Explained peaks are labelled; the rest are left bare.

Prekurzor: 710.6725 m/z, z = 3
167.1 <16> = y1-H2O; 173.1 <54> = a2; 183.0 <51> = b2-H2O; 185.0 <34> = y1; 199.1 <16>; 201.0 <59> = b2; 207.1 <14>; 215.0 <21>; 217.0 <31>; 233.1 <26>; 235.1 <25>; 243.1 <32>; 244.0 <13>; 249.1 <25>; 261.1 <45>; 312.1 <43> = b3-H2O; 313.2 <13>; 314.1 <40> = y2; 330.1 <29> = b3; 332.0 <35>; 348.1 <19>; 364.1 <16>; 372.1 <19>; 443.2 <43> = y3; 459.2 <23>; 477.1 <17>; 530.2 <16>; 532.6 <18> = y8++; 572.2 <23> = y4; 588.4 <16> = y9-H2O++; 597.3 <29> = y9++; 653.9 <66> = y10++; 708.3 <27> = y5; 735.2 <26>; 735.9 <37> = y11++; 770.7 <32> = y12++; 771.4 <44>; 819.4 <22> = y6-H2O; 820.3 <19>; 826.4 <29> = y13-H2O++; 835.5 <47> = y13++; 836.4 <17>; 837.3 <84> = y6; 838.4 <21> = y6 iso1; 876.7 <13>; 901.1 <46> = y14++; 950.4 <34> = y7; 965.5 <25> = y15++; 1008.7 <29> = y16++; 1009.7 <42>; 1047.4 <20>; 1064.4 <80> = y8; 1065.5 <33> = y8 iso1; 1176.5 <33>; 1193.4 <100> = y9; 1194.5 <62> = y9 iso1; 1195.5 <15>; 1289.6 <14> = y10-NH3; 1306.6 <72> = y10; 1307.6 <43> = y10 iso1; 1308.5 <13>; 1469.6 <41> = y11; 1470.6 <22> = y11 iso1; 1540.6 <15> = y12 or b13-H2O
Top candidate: LSEMEAYLENIEK[Label:13C(6)15N(2)]EEER[Label:13C(6)15N(4)]
Est. probability: 99%
Other contenders: none in contention
Modified residues: a heavy SILAC label on K13 and a heavy SILAC label on R17; Chemical formula: C77[13C]12H142N16[15N]6O35S; Error: +0.2 ppm; Matched intensity: 69%; Protein: U3 small nucleolar ribonucleoprotein protein MPP10 (MPHOSPH10, O00566); Taxon: Homo sapiens; Order not shown by the fragments: none

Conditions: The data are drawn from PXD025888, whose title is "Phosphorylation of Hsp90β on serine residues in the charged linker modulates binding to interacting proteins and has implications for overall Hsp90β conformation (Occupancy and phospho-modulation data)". Material from Homo sapiens was analysed. Spectra were acquired on Orbitrap Fusion. Fragment masses are of low resolution, good to about 0.5 m/z.